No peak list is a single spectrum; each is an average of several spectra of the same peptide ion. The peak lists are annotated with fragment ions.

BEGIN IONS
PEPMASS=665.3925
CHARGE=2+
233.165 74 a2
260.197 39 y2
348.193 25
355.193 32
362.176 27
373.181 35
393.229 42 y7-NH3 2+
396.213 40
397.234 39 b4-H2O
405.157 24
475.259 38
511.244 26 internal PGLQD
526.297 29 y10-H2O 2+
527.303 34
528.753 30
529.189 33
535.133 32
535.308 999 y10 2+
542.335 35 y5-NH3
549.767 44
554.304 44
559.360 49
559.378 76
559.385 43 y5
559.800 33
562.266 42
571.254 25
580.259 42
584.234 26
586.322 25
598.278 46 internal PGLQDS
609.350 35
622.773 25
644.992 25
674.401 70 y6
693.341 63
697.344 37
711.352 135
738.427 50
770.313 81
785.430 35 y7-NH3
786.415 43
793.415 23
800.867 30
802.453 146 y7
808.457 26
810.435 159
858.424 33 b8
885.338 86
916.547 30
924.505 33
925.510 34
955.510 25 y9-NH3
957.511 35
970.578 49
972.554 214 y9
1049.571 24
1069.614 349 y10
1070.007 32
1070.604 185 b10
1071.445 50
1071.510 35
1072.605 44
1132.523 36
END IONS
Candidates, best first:
- LFPGLQDSIVLK | 0.99
Mods: none; Theoretical neutral mass: 1328.7704 Da; Intensity explained: 55%; Stretches of unproven order: L1-F2, G4-L5, I9-V10, L11-K12

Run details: Sample origin: Zea mays. MS/MS fragmentation: CID.